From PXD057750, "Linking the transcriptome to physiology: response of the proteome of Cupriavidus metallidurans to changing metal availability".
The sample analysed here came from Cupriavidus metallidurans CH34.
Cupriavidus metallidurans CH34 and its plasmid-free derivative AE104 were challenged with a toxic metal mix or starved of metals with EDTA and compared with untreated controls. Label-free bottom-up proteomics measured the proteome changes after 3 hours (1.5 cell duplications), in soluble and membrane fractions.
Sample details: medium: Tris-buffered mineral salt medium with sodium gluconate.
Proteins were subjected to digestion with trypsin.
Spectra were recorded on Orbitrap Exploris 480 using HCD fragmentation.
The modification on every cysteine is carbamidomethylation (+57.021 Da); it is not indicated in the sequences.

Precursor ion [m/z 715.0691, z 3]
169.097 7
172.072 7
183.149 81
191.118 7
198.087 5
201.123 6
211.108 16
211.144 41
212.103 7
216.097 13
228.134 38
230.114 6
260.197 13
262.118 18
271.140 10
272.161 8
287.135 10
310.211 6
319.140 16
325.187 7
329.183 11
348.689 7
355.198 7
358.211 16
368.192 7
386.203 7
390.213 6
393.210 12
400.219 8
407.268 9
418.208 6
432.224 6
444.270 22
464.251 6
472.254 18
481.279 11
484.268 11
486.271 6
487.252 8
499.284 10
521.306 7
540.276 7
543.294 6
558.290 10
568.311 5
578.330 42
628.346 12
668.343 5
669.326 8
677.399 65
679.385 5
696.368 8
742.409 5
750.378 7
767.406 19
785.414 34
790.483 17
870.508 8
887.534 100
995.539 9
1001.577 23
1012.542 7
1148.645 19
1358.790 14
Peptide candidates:
1) VQTGLSQAPIFNPIVGNFLK (confidence 99%)
PTMs: none | Backbone bonds with an ion: 14 of 19 | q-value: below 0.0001 | Species: Cupriavidus metallidurans | Neutral mass: 2142.185 Da
Fragment assignments:
887.534: y8
183.149: internal-PI-CO
677.399: y6
578.330: y5
211.144: internal-PI
228.134: b2
785.414: b8
1001.577: y9
444.270: y8 2+
767.406: b8-H2O
1148.645: y10
262.118: internal-FN
472.254: internal-PIFN
790.483: y7
211.108: b2-NH3
358.211: internal-PIF
319.140: internal-GNF
1358.790: y12
216.097: internal-SQ
260.197: y2
628.346: internal-PIVGNF
481.279: b5-H2O
329.183: b3
287.135: internal-QTG
499.284: b5
271.140: internal-VGN
407.268: y3
995.539: b10
272.161: internal-TGL
870.508: y8-NH3
696.368: b7-H2O
400.219: internal-QTGL
169.097: internal-AP
325.187: internal-NPI
521.306: y4
212.103: internal-NP
172.072: internal-GN
368.192: b4-H2O
386.203: b4
432.224: internal-GNFL
418.208: internal-VGNF
310.211: internal-PIV
201.123: internal-LS
230.114: internal-QT
198.087: internal-SQ-H2O
568.311: b6-H2O